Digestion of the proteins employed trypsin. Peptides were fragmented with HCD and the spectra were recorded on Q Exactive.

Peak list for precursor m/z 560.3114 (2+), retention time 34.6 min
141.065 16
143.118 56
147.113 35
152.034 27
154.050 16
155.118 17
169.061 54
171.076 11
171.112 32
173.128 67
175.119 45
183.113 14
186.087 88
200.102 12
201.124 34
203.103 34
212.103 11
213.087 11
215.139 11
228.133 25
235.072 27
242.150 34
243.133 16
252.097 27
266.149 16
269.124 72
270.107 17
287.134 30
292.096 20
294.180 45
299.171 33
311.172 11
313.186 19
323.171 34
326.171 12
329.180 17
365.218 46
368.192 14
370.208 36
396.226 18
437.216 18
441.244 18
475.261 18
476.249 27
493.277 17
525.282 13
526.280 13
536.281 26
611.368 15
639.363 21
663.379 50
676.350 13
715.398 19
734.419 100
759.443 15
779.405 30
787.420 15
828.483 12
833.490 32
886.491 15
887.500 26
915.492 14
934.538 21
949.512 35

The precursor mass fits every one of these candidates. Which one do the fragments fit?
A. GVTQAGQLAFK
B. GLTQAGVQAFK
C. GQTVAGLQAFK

Which one? C, GQTVAGLQAFK. b and y ions that find a matching peak: 5 for A, 7 for B and 10 for C.

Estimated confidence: 0.99
Peak annotations: 147.113 y1+; 294.180 y2+; 365.218 y3+; 493.277 y4+; 663.379 y6+; 734.419 y7+; 833.490 y8+; 934.538 y9+; 186.087 b2+; 287.134 b3+; 476.249 y4-NH3+; 169.061 b2-NH3+; 269.124 b3-H2O+; 270.107 b3-NH3+; 368.192 b4-H2O+; 228.133 int VAG; 242.150 int AGL; 299.171 int GLQ; 311.172 int QTV-H2O; 313.186 int LQA; 329.180 int QTV; 370.208 int AGLQ